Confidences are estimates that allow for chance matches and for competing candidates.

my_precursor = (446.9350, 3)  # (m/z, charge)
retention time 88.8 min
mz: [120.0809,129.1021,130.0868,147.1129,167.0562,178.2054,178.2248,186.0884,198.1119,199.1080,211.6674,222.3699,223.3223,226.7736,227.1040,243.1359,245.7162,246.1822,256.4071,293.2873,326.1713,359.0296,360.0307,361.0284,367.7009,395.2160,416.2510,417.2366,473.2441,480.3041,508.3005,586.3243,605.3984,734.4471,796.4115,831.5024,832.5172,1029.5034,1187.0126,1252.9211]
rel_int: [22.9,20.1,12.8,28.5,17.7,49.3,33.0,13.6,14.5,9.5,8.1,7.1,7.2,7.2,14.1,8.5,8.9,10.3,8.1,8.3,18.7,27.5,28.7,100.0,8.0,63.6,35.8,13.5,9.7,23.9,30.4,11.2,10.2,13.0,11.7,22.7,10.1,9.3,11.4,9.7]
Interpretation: RTHLPEVFLVK, probability 99%
Modifications: none | Formula: C63H103N17O15 | Calculated monoisotopic mass: 1337.7820 Da | Share of listed intensity explained: 48% | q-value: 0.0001 | Protein: Vitamin D-binding protein (GC, F6WR51) | Observed mass: 1337.783 Da
Ion assignments: 120.0809 [imm. F] | 129.1021 [y1-H2O] | 130.0868 [y1-NH3] | 147.1129 [y1] | 198.1119 [b3++] | 246.1822 [y2] | 326.1713 [int PEV] | 367.7009 [b6++] | 395.2160 [b3] | 416.2510 [y7++] | 417.2366 [b7++] | 473.2441 [int PEVF] | 480.3041 [a4] | 508.3005 [b4] | 586.3243 [int PEVFL] | 605.3984 [y5] | 734.4471 [y6] | 831.5024 [y7]

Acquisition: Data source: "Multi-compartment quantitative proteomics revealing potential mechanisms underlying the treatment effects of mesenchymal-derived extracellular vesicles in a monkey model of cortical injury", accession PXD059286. Material from Macaca mulatta was analysed. Experimental condition: material: depleted plasma; health: cortical injury of primary motor cortex; time: 14 days after injury (before second infusion). Protein digestion was performed with trypsin. Instrument: Orbitrap Fusion Lumos (fragmentation by HCD).